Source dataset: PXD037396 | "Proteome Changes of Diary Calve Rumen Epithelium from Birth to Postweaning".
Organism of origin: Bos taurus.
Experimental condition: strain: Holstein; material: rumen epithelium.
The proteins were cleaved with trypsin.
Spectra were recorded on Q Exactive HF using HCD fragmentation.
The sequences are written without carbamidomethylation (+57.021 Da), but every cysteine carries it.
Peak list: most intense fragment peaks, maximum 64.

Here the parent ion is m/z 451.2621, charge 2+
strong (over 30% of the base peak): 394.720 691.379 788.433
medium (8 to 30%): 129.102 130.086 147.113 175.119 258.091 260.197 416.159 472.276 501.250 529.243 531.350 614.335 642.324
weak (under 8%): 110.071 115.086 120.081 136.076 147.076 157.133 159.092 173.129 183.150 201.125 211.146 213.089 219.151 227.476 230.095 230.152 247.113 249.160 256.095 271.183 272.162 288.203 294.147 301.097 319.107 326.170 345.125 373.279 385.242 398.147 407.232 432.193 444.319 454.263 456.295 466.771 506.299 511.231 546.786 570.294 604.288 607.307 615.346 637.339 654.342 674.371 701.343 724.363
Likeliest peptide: IPCSALLK
How sure: almost certain, 99%
Alternative assignments: n/a
Elemental formula: C40H72N10O11S
Calculated monoisotopic mass: 900.5103 Da
Precursor error: -0.7 ppm
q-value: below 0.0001
Assigned peaks: 147.113 = y1, 260.197 = y2, 373.279 = y3, 444.319 = y4, 531.350 = y5, 691.379 = y6, 788.433 = y7, 394.720 = y7++, 211.146 = b2, 529.243 = b5, 642.324 = b6, 129.102 = y1-H2O, 130.086 = y1-NH3, 511.231 = b5-H2O, 183.150 = a2, 501.250 = a5, 614.335 = a6, 230.095 = PC-CO internal, 258.091 = PC internal, 272.162 = SAL internal, 301.097 = CSA-H2O internal, 319.107 = CSA internal, 345.125 = PCS internal, 385.242 = SALL internal, 416.159 = PCSA internal, 432.193 = CSAL internal